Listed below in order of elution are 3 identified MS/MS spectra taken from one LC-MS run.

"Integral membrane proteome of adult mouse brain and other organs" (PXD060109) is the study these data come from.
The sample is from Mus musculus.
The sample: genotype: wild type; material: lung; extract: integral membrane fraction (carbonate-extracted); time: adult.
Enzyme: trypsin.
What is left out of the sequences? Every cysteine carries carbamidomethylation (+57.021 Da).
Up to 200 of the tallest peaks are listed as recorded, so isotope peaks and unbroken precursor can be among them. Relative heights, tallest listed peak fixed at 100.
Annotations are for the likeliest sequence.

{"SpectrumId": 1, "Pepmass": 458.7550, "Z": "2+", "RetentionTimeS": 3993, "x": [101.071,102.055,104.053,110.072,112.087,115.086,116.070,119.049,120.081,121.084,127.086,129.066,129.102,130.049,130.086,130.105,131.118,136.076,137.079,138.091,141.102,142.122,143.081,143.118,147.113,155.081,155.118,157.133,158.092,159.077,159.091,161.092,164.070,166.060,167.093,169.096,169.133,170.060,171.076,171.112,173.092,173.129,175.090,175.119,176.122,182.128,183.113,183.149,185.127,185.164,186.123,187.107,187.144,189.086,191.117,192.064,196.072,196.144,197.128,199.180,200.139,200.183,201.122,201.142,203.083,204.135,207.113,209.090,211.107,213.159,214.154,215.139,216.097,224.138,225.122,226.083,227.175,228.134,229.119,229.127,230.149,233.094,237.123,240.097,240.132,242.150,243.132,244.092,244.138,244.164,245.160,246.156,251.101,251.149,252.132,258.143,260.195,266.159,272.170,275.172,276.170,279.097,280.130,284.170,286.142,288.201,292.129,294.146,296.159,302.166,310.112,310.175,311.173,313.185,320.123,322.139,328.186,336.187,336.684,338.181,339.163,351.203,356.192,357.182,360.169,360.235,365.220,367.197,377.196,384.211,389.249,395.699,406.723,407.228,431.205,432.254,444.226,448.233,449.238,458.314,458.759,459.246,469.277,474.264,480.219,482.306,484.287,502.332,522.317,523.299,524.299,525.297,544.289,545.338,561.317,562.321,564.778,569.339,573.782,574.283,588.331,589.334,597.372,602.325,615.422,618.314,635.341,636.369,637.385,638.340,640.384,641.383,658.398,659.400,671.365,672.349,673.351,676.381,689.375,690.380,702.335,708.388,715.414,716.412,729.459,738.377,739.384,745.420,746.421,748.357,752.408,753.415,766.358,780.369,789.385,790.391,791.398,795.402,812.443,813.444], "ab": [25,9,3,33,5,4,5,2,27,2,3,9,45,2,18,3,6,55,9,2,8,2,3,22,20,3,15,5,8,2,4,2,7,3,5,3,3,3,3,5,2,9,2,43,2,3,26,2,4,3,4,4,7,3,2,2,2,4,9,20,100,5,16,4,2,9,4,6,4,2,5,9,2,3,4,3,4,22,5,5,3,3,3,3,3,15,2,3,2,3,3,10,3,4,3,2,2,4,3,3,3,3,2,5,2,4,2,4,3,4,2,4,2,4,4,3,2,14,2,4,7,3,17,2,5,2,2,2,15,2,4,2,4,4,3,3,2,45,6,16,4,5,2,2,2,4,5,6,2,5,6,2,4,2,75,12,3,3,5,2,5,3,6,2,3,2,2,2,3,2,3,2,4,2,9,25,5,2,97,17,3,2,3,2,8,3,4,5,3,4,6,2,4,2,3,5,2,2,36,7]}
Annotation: a2 at 200.14, y6 at 689.38, y5 at 561.32, y4 at 448.23, y1 at 175.12, y6-17 at 672.35, Q immonium at 101.07, b2 at 228.13, y6 13C at 690.38, b3 at 356.19, LQ internal at 242.15, y3 at 377.20, y5 13C at 562.32, y2 at 246.16, y1-17 at 158.09, b3-17 at 339.16, y4 13C at 449.24, LA-28 internal at 157.13, y2-17 at 229.13, y6-17 13C at 673.35, y3-17 at 360.17, R-17 immonium at 112.09, LQ-28 internal at 214.15, b3-18 at 338.18, LA internal at 185.13, QLA internal at 313.19, a2 13C at 201.14, b2-17 at 211.11, y5-17 at 544.29, y4-17 at 431.21, M immonium at 104.05, AM internal at 203.08, AM-28 internal at 175.09, y1 13C at 176.12, QLAM internal at 444.23, b4 at 469.28
Best candidate: NLQLAMAR - 99%
Measured neutral mass: 915.495 Da
Stretches of unproven order: N1-L2

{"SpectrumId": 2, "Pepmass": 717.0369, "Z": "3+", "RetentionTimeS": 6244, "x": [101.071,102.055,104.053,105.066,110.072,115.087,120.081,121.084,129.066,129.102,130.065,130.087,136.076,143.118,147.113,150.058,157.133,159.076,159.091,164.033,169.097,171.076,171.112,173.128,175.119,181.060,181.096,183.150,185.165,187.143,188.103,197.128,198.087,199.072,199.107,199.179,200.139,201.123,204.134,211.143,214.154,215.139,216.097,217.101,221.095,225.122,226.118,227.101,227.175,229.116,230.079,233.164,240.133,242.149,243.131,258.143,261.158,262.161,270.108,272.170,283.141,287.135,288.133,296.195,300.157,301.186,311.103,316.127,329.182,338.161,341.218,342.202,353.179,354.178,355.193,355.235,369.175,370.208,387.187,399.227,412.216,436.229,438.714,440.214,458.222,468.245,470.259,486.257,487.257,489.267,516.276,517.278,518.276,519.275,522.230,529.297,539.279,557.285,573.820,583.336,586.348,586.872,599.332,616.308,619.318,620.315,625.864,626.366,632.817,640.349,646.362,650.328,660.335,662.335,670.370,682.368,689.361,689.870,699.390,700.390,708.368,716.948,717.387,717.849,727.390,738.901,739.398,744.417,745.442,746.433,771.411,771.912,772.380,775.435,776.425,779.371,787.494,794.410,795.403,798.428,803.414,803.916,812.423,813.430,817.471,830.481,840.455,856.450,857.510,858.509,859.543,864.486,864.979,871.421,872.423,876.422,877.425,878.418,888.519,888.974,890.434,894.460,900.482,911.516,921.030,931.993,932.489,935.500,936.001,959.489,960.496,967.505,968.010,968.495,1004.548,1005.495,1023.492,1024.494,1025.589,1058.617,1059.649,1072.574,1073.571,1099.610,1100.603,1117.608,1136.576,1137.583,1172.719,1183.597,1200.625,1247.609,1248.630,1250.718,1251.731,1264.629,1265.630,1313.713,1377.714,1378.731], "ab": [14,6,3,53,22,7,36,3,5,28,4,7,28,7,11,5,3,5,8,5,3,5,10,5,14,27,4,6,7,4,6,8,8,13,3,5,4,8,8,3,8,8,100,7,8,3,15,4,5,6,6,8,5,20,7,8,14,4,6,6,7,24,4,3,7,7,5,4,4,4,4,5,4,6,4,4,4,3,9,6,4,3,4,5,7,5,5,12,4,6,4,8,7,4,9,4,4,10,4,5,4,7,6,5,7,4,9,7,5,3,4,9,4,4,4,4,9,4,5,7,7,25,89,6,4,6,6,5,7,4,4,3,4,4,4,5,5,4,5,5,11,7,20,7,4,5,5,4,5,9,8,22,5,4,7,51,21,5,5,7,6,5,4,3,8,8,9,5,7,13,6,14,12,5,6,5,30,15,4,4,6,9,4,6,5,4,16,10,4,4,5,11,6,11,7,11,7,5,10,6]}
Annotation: b2 at 216.10, y8 at 876.42, F immonium at 120.08, y9 at 1023.49, y1-18 at 129.10, b3 at 287.14, y8 13C at 877.43, y8-64 at 812.42, y10 at 1136.58, y9 13C at 1024.49, Q immonium at 101.07, y18^2+ at 967.51, y9-64 at 959.49, b2-17 at 199.07, y18^2+ 13C at 968.01, y1 at 147.11, y14^2+ at 803.41, y11-17 at 1247.61, y11 at 1264.63, y12 at 1377.71, y10 13C at 1137.58, y6 at 650.33, y17^2+ 13C at 932.49, y12^2+ at 689.36, y5 at 522.23, SGIE internal at 387.19, y10-64 at 1072.57, b2-18 at 198.09, SGI internal at 258.14, y17^2+ at 931.99, y2 at 204.13, GIE internal at 300.16, y1-17 at 130.09, y8-64 13C at 813.43, y14^2+ 13C at 803.92, b2 13C at 217.10, y18-64^2+ 13C at 936.00, y11 13C at 1265.63, a2 at 188.10, y9-64 13C at 960.50, y13^2+ at 738.90, E immonium at 102.06, y13^2+ 13C at 739.40, b3-17 at 270.11, SGI-18 internal at 240.13, y18-64^2+ at 935.50, EVIQ internal at 470.26, IEV internal at 342.20, y7 at 779.37, y11^2+ at 632.82, y12-64 at 1313.71, PEKG internal at 412.22, y8^2+ at 438.71, VIQ internal at 341.22, y10-64 13C at 1073.57, y14-18^2+ at 794.41, LFPE internal at 487.26, ASGI internal at 329.18, IQL internal at 355.24, b8 at 772.38, F immonium 13C at 121.08, M immonium at 104.05
Best candidate: SQASGIEVIQLFPEKGNM(ox)GK - 99%
Measured neutral mass: 2148.089 Da
Stretches of unproven order: S1-Q2, S4-I6, G16-M18

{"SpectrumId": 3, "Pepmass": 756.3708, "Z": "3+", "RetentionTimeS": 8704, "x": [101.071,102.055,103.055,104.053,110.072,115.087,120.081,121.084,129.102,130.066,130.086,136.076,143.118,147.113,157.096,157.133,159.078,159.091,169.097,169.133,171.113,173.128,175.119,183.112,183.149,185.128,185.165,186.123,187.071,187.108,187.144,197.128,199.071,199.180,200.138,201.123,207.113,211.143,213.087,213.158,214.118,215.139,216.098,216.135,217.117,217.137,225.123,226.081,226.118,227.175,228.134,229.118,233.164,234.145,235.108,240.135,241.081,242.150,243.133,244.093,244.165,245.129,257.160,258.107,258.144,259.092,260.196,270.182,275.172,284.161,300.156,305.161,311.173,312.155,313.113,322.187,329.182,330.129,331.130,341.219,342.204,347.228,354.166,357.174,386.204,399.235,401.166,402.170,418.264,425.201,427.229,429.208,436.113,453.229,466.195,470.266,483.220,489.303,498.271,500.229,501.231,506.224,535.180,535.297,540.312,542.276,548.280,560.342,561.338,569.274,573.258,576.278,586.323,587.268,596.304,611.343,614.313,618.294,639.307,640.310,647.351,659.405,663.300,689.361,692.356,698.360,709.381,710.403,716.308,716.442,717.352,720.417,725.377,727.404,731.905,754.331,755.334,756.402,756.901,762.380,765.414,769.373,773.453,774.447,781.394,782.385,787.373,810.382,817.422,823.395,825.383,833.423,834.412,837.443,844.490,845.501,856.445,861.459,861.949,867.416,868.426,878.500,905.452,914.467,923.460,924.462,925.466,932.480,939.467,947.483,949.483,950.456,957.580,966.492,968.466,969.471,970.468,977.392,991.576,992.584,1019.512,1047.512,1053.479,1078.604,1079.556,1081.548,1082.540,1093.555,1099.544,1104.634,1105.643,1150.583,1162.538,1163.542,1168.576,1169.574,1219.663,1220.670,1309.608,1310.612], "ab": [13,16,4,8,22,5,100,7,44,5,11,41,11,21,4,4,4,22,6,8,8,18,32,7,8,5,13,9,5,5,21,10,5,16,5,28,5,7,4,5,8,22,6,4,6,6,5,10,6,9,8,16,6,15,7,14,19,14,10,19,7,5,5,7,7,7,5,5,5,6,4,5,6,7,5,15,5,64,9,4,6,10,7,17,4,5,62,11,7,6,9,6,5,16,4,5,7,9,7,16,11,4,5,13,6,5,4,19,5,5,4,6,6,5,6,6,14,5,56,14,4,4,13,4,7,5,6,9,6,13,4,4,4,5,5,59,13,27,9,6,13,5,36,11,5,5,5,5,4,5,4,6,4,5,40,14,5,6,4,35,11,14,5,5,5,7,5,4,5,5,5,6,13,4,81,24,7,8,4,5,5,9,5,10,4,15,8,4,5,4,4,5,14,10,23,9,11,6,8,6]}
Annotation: F immonium at 120.08, y7 at 968.47, y5 at 754.33, y4 at 639.31, y6 at 867.42, y1 at 175.12, y7 13C at 969.47, y9 at 1168.58, W immonium at 159.09, LQD internal at 357.17, y3 at 453.23, E immonium at 102.06, y8 at 1081.55, y2 at 322.19, y4 13C at 640.31, b3-18 at 240.14, b6 at 614.31, y5 13C at 755.33, Q immonium at 101.07, y6 13C at 868.43, y9 13C at 1169.57, M immonium at 104.05, y7 13C2 at 970.47, F immonium 13C at 121.08, b3 at 258.14, b5-18 at 483.22, SLQ-18 internal at 311.17, b6-18 at 596.30, y7-18 at 950.46, y6-18^2+ at 425.20, DIL internal at 342.20, y9-17^2+ at 576.28, b7-18 at 709.38, SLQ internal at 329.18, b7 at 727.40, b8 at 856.45, y2-17 at 305.16, b4 at 386.20
Best candidate: GSLQDILENESITLDWMFR - 99%
Measured neutral mass: 2266.091 Da
Stretches of unproven order: G1-L3, D5-I6, N9-E10